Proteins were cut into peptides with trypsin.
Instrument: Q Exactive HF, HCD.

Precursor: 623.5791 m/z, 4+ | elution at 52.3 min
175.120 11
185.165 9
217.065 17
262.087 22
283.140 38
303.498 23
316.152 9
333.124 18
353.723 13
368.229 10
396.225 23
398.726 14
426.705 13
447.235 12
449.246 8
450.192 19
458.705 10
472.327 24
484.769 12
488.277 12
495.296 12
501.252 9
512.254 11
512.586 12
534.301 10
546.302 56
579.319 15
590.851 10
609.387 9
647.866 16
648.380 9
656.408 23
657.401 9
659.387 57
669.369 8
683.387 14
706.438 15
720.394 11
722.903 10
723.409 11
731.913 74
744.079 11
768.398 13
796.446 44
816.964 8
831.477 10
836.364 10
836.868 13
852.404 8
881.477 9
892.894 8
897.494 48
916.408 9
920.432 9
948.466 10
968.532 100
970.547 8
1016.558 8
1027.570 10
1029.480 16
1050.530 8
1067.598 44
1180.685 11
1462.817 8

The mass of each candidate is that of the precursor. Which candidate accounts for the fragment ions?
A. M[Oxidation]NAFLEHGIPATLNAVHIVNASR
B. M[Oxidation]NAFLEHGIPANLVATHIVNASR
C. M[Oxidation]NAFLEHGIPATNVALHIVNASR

B, namely M[Oxidation]NAFLEHGIPANLVATHIVNASR. Matched b and y ions per candidate: 19 for A, 27 for B and 19 for C.

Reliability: 0.99
Matched peaks:
175.120,y1 +R
447.235,y4 +NAS
546.302,y5 +V
659.387,y6 +I
796.446,y7 +H
398.726,y7(2+)
897.494,y8 +T
449.246,y8(2+)
968.532,y9 +A
484.769,y9(2+)
1067.598,y10 +V
534.301,y10(2+)
1180.685,y11 +L
590.851,y11(2+)
647.866,y12(2+) +N
683.387,y13(2+) +A
1462.817,y14 +P
731.913,y14(2+)
488.277,y14(3+)
816.964,y16(2+) +GI
720.394,y20(3+)
744.079,y21(3+) +A
262.087,b2 +M[Oxidation]N
333.124,b3 +A
916.408,b8
458.705,b8(2+)
1029.480,b9 +I
722.903,y14-H2O(2+)
852.404,b8-CH4SO
450.192,b8-NH3(2+)
283.140,internal PAN
396.225,internal IPAN
495.296,internal PANLV
723.409,y14-H2O(2+) M+1